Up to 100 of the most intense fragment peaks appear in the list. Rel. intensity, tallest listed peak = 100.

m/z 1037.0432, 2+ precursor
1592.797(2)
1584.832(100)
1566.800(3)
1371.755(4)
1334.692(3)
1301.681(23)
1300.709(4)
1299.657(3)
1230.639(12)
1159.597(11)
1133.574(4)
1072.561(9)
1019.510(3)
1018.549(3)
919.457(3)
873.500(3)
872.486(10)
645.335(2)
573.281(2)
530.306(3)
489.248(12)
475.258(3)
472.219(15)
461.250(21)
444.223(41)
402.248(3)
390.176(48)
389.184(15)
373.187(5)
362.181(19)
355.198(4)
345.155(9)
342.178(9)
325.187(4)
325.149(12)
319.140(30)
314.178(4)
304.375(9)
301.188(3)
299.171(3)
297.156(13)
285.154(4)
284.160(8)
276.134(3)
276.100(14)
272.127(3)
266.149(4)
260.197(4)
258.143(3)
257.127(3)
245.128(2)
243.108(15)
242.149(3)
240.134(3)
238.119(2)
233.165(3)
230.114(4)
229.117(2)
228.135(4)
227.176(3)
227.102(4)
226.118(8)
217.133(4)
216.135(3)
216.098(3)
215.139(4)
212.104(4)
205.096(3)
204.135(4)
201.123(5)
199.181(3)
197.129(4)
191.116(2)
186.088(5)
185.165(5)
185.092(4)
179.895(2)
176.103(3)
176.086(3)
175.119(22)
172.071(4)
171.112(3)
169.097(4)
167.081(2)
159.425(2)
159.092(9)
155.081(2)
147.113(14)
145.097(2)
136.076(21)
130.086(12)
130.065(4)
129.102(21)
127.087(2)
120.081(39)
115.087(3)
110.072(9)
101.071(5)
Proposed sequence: FGNAVPSVAASAETQLQNIR [secure]
Calculated mass: 2072.0651 Da
Precursor mass error: +3.3 ppm
Share of listed intensity explained: 57%
Backbone bonds with an ion: 12 of 19
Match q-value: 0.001
From protein: RNase H type-1 domain-containing protein (PCOR1329_LOCUS18, A0ABN9P820)
Precursor neutral mass: 2072.072 Da
Assigned peaks: 175.119 y1 | 402.248 y3 | 530.306 y4 | 872.486 y7 | 1159.597 y10 | 1230.639 y11 | 1301.681 y12 | 1584.832 y15 | 205.096 b2 | 319.140 b3 | 390.176 b4 | 489.248 b5 | 1072.561 b12 | 1566.800 y15-H2O | 472.219 b5-NH3 | 362.181 a4 | 461.250 a5 | 167.081 int. PS-H2O | 171.112 int. AV | 172.071 int. GN | 185.092 int. PS | 186.088 int. NA | 197.129 int. VP | 212.104 int. TQ-H2O | 228.135 int. NI | 230.114 int. TQ | 240.134 int. SVA-H2O | 242.149 int. QL | 243.108 int. QN | 258.143 int. SVA | 266.149 int. VPS-H2O | 284.160 int. VPS | 285.154 int. NAV | 342.178 int. GNAV | 355.198 int. AVPS | 101.071 Q immonium | 120.081 F immonium

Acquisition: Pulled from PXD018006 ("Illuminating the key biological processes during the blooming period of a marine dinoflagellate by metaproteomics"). The sample is from Prorocentrum donghaiense. Experimental condition: material: cells (field phytoplankton); setting: coastal sea, dinoflagellate bloom area; extract: tryptic peptides, high-pH reversed-phase fraction. Cleavage enzyme: trypsin. Peptides were fragmented with HCD and the spectra were recorded on Q Exactive HF.